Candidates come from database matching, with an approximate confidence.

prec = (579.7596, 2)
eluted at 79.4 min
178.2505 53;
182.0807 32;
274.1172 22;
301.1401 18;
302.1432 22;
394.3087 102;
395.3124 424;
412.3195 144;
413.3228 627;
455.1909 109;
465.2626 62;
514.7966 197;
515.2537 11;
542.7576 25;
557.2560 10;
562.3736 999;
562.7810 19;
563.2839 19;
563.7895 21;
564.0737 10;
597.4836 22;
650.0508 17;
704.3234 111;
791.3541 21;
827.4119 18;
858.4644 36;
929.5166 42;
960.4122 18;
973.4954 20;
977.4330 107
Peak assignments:
182.0807,y1
455.1909,y3
557.2560,b5
704.3234,b6
791.3541,b7
977.4330,b8
960.4122,b8-NH3
Top hit: VVDENFSWY
Chance of being right: 90%
Mods: none | Formula: C55H71N11O17 | Monoisotopic mass: 1157.5029 Da | Share of listed intensity explained: 12% | Backbone bonds with an ion: 4 of 8 | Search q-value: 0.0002 | Protein match: Ceruloplasmin (CP, P00450) | Species: Homo sapiens | Residues whose order the peaks leave open: V1-N5

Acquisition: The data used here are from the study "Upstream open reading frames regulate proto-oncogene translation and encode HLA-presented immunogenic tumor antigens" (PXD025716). The sample is from Homo sapiens. Experimental condition: material: CD34-enriched hematopoietic progenitor cells from mobilized blood; clinical group: benign (no hematological malignancy); extract: HLA class I peptides (W6/32 immunoaffinity); method: nano-LC-MS/MS, Orbitrap Fusion Lumos, CID, positive. Digestion: none; peptides measured without protease treatment. Fragmented by CID.